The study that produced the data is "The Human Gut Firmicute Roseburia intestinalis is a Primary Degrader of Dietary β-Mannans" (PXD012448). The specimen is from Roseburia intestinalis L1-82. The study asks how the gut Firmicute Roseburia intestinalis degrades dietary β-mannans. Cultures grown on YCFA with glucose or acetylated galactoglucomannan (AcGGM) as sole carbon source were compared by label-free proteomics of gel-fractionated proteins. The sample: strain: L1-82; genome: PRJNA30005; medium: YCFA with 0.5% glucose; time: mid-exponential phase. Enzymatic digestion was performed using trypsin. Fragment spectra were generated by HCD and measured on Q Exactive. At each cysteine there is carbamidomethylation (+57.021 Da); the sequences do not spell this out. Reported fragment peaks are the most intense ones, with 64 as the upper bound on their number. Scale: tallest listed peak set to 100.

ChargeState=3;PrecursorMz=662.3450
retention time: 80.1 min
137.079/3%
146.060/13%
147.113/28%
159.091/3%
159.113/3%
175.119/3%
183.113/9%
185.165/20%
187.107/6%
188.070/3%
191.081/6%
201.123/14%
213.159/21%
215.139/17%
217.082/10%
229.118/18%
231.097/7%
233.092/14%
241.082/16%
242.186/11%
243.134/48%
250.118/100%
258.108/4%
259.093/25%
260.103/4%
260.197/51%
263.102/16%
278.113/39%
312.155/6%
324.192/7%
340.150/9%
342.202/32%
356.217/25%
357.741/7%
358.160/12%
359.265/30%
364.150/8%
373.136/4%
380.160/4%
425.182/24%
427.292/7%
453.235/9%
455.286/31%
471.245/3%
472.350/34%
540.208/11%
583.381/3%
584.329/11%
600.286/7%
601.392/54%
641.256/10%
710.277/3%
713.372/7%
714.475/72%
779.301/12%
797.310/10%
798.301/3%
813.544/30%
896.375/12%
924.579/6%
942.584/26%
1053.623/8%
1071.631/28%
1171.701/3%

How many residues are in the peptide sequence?
Its length is 17 residues.

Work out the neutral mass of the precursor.
Applying (m/z − 1.00728) × 3 yields 1984.013 Da.

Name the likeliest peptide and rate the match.
NYFDTSSVEEVLELVLK
Certainty: firm

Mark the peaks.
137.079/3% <none>
146.060/13% <none>
147.113/28% <y1>
159.091/3% <none>
159.113/3% <int SV-CO>
175.119/3% <none>
183.113/9% <none>
185.165/20% <int VL-CO>
187.107/6% <int SV>
188.070/3% <none>
191.081/6% <none>
201.123/14% <int VE-CO>
213.159/21% <int VL>
215.139/17% <int LE-CO>
217.082/10% <int DT>
229.118/18% <int VE>
231.097/7% <int EE-CO>
233.092/14% <none>
241.082/16% <int EE-H2O>
242.186/11% <y2-H2O>
243.134/48% <int LE>
250.118/100% <a2>
258.108/4% <none>
259.093/25% <int EE>
260.103/4% <b2-H2O>
260.197/51% <y2>
263.102/16% <int FD>
278.113/39% <b2>
312.155/6% <none>
324.192/7% <int EVL-H2O>
340.150/9% <int VEE-H2O>
342.202/32% <int EVL>
356.217/25% <int LEL>
357.741/7% <y6 2+>
358.160/12% <int VEE>
359.265/30% <y3>
364.150/8% <int FDT>
373.136/4% <none>
380.160/4% <none>
425.182/24% <b3>
427.292/7% <none>
453.235/9% <none>
455.286/31% <int VLEL>
471.245/3% <int EEVL>
472.350/34% <y4>
540.208/11% <b4>
583.381/3% <y5-H2O>
584.329/11% <none>
600.286/7% <none>
601.392/54% <y5>
641.256/10% <b5>
710.277/3% <b6-H2O>
713.372/7% <none>
714.475/72% <y6>
779.301/12% <none>
797.310/10% <b7-H2O>
798.301/3% <b7-NH3>
813.544/30% <y7>
896.375/12% <b8-H2O>
924.579/6% <y8-H2O>
942.584/26% <y8>
1053.623/8% <y9-H2O>
1071.631/28% <y9>
1171.701/3% <none>

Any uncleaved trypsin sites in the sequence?
The peptide contains none.

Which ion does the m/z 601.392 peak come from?
What appears at m/z 601.392 is y5, namely the last 5 residues (ELVLK), charge 1+.